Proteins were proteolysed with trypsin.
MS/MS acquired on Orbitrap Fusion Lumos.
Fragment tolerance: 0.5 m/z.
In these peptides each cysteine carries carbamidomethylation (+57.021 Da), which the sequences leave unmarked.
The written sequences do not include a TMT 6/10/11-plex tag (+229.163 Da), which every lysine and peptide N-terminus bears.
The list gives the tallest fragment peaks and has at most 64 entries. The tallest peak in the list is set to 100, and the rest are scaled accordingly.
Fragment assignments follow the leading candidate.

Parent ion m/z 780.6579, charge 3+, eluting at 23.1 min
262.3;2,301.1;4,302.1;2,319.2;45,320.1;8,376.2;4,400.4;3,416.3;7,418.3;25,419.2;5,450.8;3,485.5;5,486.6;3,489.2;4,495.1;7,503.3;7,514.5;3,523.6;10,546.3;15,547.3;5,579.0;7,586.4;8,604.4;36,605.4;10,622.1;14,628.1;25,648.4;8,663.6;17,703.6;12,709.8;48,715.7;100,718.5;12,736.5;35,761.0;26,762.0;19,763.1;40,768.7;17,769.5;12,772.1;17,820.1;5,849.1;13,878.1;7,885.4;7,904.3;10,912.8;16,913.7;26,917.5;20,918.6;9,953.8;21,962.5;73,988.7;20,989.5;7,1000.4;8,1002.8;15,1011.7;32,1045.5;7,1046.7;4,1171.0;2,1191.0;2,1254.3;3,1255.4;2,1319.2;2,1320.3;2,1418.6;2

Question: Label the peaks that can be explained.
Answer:
262.3	y2
301.1	y3-18
319.2	y3
400.4	y4-18
416.3	b2
418.3	y4
419.2	y4 M+1
489.2	y5
503.3	b3
523.6	b9^2+
546.3	y6
547.3	y6 M+1
586.4	b4-18
604.4	b4
605.4	b4 M+1
622.1	b11-98^2+
628.1	y13-98^2+
648.4	y12^2+
663.6	y14-98^2+
718.5	y8
763.1	b13-98^2+
849.1	b15-98^2+
885.4	y9
912.8	b17-98^2+
917.5	b7
918.6	b7 M+1
988.7	b8
989.5	b8 M+1
1000.4	y10
1011.7	b18^2+
1045.5	b9

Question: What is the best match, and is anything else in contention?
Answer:
- SVSTPSEAGS(ph)QDS(ph)GDGAVGSR - confident